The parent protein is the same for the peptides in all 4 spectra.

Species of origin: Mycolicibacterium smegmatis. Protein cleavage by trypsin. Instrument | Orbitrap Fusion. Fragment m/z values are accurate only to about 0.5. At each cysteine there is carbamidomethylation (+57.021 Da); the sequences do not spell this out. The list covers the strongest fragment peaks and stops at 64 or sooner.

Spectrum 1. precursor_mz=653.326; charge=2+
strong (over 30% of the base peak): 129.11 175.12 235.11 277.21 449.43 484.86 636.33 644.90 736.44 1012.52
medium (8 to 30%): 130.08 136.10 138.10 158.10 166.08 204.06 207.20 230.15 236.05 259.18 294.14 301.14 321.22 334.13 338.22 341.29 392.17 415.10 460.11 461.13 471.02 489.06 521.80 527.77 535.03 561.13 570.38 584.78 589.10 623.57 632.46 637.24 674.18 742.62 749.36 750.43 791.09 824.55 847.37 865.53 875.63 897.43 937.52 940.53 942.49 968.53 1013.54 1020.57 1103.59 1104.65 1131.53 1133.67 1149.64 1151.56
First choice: HRFEVNNAYR - high
Annotation: 136.10 [imm. Y], 158.10 [y1-NH3], 175.12 [y1], 277.21 [b2-NH3], 294.14 [b2], 321.22 [y2-NH3], 338.22 [y2], 392.17 [y3-NH3 or b6²⁺], 449.43 [b7²⁺], 484.86 [b8²⁺], 570.38 [b4], 584.78 [y9²⁺], 736.44 [y6], 865.53 [y7], 897.43 [b7], 940.53 [a8], 968.53 [b8], 1012.52 [y8], 1013.54 [y8+i], 1103.59 [a9], 1131.53 [b9], 1151.56 [y9-NH3]

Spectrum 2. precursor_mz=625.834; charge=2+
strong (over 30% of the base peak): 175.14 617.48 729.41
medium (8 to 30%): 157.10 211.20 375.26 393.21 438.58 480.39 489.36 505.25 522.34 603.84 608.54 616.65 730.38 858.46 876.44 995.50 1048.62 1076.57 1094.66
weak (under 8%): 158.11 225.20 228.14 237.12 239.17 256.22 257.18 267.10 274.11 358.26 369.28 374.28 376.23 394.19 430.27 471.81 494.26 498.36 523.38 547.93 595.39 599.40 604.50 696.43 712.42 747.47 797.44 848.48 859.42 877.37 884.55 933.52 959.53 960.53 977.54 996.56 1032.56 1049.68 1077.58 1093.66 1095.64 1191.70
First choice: RVHEPQETVR - high
Annotation: 157.10 [y1-H2O], 175.14 [y1], 228.14 [a2], 239.17 [b2-NH3], 257.18 [y2-NH3], 274.11 [y2], 358.26 [y3-NH3], 375.26 [y3 or b3-H2O], 393.21 [b3], 480.39 [b8-H2O²⁺], 489.36 [b8²⁺ or y8-H2O²⁺], 494.26 [a4], 498.36 [y8²⁺], 505.25 [b4-NH3], 522.34 [b4], 523.38 [b4+i], 547.93 [y9²⁺], 616.65 [p-H2O²⁺], 712.42 [y6-NH3], 729.41 [y6], 747.47 [b6], 848.48 [a7], 858.46 [y7], 876.44 [b7], 877.37 [b7+i], 959.53 [b8-H2O], 995.50 [y8], 996.56 [y8+i], 1048.62 [a9], 1076.57 [b9], 1094.66 [y9], 1095.64 [y9+i]

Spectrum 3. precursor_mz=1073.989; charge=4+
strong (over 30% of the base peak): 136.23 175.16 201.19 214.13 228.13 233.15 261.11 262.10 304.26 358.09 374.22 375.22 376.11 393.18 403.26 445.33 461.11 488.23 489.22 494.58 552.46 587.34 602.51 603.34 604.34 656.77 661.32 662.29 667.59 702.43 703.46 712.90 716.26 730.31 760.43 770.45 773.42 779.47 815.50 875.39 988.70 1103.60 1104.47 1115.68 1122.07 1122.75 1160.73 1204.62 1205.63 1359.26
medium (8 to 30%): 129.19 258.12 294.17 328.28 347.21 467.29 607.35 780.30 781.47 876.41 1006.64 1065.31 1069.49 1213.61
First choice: LDPYLNVDPGTM(ox)NPFQHGEVFVTEDGAETDLDVGHYER - high
Annotation: 136.23 [imm. Y], 175.16 [y1], 201.19 [a2], 304.26 [y2], 467.29 [y3], 552.46 [y9²⁺], 604.34 [y4], 661.32 [y5], 662.29 [y5+i], 760.43 [y6], 815.50 [b7], 875.39 [y7], 876.41 [y7+i], 1069.49 [p-H2O⁴⁺], 1103.60 [y9], 1104.47 [y9+i], 1122.07 [y30³⁺], 1204.62 [y10], 1359.26 [b24²⁺]

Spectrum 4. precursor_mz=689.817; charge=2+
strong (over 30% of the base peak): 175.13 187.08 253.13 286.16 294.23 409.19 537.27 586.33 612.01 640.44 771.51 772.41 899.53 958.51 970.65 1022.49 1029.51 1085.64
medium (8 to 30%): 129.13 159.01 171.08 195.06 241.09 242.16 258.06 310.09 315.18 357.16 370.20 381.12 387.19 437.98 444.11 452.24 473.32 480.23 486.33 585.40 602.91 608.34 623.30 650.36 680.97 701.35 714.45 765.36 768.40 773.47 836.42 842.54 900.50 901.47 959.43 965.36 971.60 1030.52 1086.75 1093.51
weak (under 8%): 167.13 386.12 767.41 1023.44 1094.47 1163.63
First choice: DAVAGEADLGGTM(ox)R - high
Annotation: 159.01 [a2], 175.13 [y1], 187.08 [b2], 258.06 [a3], 286.16 [b3], 357.16 [b4], 386.12 [a5], 480.23 [y4], 537.27 [y5], 650.36 [y6], 680.97 [p-H2O²⁺], 701.35 [a8], 765.36 [y7], 836.42 [y8], 842.54 [b9], 899.53 [b10], 900.50 [b10+i], 965.36 [y9], 1022.49 [y10], 1023.44 [y10+i], 1093.51 [y11], 1094.47 [y11+i]

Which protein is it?
CTP synthase (pyrG, A0QYQ7).

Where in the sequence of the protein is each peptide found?
LDPYLNVDPGTMNPFQHGEVFVTEDGAETDLDVGHYER (50-87), RVHEPQETVR (297-306), DAVAGEADLGGTMR (437-450), HRFEVNNAYR (479-488).

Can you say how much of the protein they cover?
The covered part amounts to 72 of 590 residues (12%).